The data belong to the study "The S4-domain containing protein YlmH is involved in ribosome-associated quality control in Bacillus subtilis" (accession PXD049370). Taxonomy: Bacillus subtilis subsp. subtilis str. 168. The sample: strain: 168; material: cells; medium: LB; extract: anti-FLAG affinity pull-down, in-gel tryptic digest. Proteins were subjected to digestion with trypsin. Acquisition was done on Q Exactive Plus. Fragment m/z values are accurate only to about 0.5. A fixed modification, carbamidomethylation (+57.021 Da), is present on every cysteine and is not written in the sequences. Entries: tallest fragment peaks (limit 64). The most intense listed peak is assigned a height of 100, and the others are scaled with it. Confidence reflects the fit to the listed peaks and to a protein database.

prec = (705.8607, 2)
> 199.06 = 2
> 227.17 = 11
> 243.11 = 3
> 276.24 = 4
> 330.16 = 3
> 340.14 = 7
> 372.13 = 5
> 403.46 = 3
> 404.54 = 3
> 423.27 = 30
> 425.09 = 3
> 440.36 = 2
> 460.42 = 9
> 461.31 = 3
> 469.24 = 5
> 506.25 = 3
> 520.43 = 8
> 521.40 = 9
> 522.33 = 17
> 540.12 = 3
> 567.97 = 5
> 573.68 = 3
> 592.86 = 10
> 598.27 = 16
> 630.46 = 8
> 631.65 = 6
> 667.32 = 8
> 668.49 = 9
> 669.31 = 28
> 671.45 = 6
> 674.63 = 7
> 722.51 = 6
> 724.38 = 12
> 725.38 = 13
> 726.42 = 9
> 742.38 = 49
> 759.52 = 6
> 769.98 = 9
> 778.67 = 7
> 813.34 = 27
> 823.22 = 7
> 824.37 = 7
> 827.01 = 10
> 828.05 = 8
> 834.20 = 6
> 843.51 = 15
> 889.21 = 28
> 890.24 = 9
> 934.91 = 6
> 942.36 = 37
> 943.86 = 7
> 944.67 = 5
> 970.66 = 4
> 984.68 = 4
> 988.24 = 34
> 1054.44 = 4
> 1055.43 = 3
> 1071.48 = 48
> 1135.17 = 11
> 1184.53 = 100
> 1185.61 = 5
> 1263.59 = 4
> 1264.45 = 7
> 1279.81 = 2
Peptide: [Delta:H(2)C(2)]-TVLEEAGYVFEK
Reliability: 85%
Theoretical neutral mass: 1409.7078 Da | Explained intensity: 69% | Bonds covered: 9 of 11 | Protein: Replication initiation factor RepA (repA, Q84BM6) | Location: 326-337 | Protein's organism: Bacillus subtilis | Order taken from the database: T1-V2, G7-Y8
Peak assignments:
> 199.06 = 2 [a2]
> 227.17 = 11 [b2]
> 243.11 = 3 [unknown]
> 276.24 = 4 [y2]
> 330.16 = 3 [unknown]
> 340.14 = 7 [b3]
> 372.13 = 5 [unknown]
> 403.46 = 3 [unknown]
> 404.54 = 3 [unknown]
> 423.27 = 30 [y3]
> 425.09 = 3 [unknown]
> 440.36 = 2 [unknown]
> 460.42 = 9 [unknown]
> 461.31 = 3 [unknown]
> 469.24 = 5 [b4]
> 506.25 = 3 [unknown]
> 520.43 = 8 [unknown]
> 521.40 = 9 [unknown]
> 522.33 = 17 [y4]
> 540.12 = 3 [unknown]
> 567.97 = 5 [unknown]
> 573.68 = 3 [unknown]
> 592.86 = 10 [y10(2+)]
> 598.27 = 16 [b5]
> 630.46 = 8 [unknown]
> 631.65 = 6 [unknown]
> 667.32 = 8 [y5-18]
> 668.49 = 9 [unknown]
> 669.31 = 28 [b6]
> 671.45 = 6 [unknown]
> 674.63 = 7 [unknown]
> 722.51 = 6 [unknown]
> 724.38 = 12 [y6-18]
> 725.38 = 13 [y6-17]
> 726.42 = 9 [unknown]
> 742.38 = 49 [y6]
> 759.52 = 6 [unknown]
> 769.98 = 9 [unknown]
> 778.67 = 7 [unknown]
> 813.34 = 27 [y7]
> 823.22 = 7 [unknown]
> 824.37 = 7 [unknown]
> 827.01 = 10 [unknown]
> 828.05 = 8 [unknown]
> 834.20 = 6 [unknown]
> 843.51 = 15 [unknown]
> 889.21 = 28 [b8]
> 890.24 = 9 [b8 13C]
> 934.91 = 6 [unknown]
> 942.36 = 37 [y8]
> 943.86 = 7 [unknown]
> 944.67 = 5 [unknown]
> 970.66 = 4 [unknown]
> 984.68 = 4 [unknown]
> 988.24 = 34 [b9]
> 1054.44 = 4 [y9-17]
> 1055.43 = 3 [y9-17 13C]
> 1071.48 = 48 [y9]
> 1135.17 = 11 [unknown]
> 1184.53 = 100 [y10]
> 1185.61 = 5 [y10 13C]
> 1263.59 = 4 [unknown]
> 1264.45 = 7 [b11]
> 1279.81 = 2 [unknown]